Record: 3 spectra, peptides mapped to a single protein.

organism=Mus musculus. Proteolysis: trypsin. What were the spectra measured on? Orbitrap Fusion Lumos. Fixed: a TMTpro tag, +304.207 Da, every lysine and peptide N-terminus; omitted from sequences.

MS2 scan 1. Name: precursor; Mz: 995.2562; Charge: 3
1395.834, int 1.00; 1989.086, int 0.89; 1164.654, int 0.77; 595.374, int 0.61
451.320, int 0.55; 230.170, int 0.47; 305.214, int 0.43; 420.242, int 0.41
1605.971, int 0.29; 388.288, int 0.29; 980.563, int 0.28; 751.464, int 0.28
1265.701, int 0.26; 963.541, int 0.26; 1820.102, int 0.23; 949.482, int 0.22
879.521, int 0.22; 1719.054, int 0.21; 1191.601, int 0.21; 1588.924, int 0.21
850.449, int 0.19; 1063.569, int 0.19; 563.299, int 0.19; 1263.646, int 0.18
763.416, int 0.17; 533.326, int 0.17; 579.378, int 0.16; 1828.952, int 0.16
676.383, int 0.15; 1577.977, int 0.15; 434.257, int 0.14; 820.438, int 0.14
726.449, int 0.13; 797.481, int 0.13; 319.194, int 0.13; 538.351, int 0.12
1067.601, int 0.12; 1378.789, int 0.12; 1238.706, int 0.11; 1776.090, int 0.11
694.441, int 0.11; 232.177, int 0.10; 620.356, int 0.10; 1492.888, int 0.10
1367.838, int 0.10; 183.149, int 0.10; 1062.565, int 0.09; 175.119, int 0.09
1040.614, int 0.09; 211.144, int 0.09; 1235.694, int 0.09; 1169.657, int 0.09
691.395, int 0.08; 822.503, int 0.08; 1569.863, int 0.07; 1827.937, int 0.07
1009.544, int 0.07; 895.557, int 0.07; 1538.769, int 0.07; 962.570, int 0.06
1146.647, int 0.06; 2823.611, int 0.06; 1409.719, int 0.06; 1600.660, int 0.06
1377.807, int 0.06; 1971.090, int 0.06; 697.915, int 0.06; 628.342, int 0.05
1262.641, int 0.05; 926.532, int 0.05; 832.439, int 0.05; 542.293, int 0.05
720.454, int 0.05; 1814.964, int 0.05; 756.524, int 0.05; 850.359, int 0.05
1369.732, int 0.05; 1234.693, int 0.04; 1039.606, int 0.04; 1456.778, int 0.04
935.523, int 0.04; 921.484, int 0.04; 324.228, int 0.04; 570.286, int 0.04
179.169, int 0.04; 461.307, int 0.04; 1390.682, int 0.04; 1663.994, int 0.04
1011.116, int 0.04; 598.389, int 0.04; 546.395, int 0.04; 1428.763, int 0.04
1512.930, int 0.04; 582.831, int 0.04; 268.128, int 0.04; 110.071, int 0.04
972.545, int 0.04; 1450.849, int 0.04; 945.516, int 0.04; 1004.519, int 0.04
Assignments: 451.320 is y1 +K | 538.351 is y2 +S | 595.374 is y3 +G | 694.441 is y4 +V | 751.464 is y5 +G | 822.503 is y6 +A | 879.521 is y7 +G | 980.563 is y8 +T | 1067.601 is y9 +S | 1164.654 is y10 +P | 582.831 is y10++ | 1265.701 is y11 +T | 1378.789 is y12 +L | 1588.924 is y14 +PI | 1011.116 is y15++ +K | 434.257 is b1 +E | 563.299 is b2 +E | 676.383 is b3 +L | 763.416 is b4 +S | 850.449 is b5 +S | 1395.834 is b7 +LK | 1492.888 is b8 +P | 1605.971 is b9 +I | 1719.054 is b10 +L | 1820.102 is b11 +T | 1146.647 is y10-H2O | 832.439 is b5-H2O | 945.516 is b6-H2O | 1367.838 is a7 | 1577.977 is a9 | 183.149 is internal-PI-CO | 211.144 is internal-PI | 324.228 is internal-PIL | 546.395 is internal-LK | 720.454 is internal-SSLK | 305.214 is cleaved tag
Peptide matches:
  EELSSLKPILTPSTGAGVGSK: 99%

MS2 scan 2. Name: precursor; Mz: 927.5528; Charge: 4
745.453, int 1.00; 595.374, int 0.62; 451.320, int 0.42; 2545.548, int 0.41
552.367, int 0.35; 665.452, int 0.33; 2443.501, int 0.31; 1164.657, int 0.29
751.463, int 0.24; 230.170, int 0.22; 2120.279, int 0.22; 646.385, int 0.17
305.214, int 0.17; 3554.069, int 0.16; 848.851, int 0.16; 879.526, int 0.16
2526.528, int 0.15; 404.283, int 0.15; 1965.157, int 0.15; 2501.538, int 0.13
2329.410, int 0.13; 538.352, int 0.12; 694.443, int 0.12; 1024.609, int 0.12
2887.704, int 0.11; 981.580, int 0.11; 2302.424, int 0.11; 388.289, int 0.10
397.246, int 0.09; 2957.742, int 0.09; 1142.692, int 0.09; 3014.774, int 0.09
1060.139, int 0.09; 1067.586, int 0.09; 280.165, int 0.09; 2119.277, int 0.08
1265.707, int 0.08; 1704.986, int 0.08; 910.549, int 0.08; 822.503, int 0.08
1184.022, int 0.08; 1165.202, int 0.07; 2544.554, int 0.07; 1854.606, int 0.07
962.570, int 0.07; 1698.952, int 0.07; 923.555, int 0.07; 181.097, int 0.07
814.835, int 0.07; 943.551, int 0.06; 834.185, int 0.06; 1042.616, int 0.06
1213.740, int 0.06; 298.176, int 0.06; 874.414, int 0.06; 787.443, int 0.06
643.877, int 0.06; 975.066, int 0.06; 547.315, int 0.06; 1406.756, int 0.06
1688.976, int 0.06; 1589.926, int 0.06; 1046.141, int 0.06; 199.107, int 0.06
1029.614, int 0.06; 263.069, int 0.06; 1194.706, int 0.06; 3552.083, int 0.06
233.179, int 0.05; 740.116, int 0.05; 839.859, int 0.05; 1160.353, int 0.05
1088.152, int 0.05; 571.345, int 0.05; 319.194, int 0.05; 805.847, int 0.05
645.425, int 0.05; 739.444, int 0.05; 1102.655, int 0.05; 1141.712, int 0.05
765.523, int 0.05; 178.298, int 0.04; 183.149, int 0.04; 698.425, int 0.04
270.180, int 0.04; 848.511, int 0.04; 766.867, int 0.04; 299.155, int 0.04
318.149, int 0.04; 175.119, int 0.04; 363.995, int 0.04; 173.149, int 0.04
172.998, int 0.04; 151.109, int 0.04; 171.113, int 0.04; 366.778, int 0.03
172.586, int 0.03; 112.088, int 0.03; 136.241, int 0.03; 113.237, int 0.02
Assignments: 451.320 is y1 +K | 538.352 is y2 +S | 595.374 is y3 +G | 694.443 is y4 +V | 751.463 is y5 +G | 822.503 is y6 +A | 879.526 is y7 +G | 1164.657 is y10 +PST | 1265.707 is y11 +T | 404.283 is b1 +V | 645.425 is b3 +IQ | 643.877 is b8++ | 787.443 is b11++ +LSS | 2119.277 is b13 +LK | 1060.139 is b13++ | 739.444 is b14+++ +P | 2329.410 is b15 +I | 1165.202 is b15++ | 814.835 is b16+++ +L | 848.511 is b17+++ +T | 943.551 is b20+++ +PST | 962.570 is b21+++ +G | 1102.655 is y17-NH3++ | 2526.528 is b17-NH3 | 112.088 is Imm-R-NH3 | 305.214 is cleaved tag
Peptide matches:
  VIQLNREELSSLKPILTPSTGAGVGSK: 99%

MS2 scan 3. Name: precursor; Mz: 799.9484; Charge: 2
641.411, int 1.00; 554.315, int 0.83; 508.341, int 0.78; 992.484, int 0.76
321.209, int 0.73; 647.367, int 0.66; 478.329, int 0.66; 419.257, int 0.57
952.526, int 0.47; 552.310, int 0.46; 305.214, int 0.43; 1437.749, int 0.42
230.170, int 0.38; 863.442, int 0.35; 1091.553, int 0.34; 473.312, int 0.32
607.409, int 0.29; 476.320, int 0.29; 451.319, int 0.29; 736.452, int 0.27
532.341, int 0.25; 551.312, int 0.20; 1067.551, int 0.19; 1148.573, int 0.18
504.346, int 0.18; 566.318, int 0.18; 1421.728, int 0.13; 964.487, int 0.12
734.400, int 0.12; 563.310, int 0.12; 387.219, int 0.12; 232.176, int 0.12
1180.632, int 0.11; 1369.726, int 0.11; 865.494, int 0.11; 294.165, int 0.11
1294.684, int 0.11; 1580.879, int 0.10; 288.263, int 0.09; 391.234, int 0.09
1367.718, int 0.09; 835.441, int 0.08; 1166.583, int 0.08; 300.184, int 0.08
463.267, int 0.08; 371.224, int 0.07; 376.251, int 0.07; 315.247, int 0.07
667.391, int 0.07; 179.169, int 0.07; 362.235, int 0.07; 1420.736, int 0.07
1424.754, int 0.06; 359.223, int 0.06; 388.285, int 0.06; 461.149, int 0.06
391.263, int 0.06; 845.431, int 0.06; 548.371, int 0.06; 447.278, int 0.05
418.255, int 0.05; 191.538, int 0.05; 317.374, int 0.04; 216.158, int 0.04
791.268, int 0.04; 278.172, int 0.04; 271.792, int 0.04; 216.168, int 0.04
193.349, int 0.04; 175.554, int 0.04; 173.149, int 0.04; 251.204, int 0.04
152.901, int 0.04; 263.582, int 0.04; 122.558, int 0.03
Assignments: 451.319 is y1 +K | 508.341 is y2 +G | 607.409 is y3 +V | 736.452 is y4 +E | 865.494 is y5 +E | 952.526 is y6 +S | 1067.551 is y7 +D | 1180.632 is y8 +I | 419.257 is b1 +N | 532.341 is b2 +I | 647.367 is b3 +D | 734.400 is b4 +S | 863.442 is b5 +E | 992.484 is b6 +E | 1091.553 is b7 +V | 1148.573 is b8 +G | 845.431 is b5-H2O | 391.263 is a1 | 504.346 is a2 | 964.487 is a6 | 461.149 is internal-DSEE | 305.214 is cleaved tag
Peptide matches:
  NIDSEEVGK: 99%

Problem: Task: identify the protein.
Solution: Collagen alpha-3(VI) chain (Col6a3, E9PWQ3).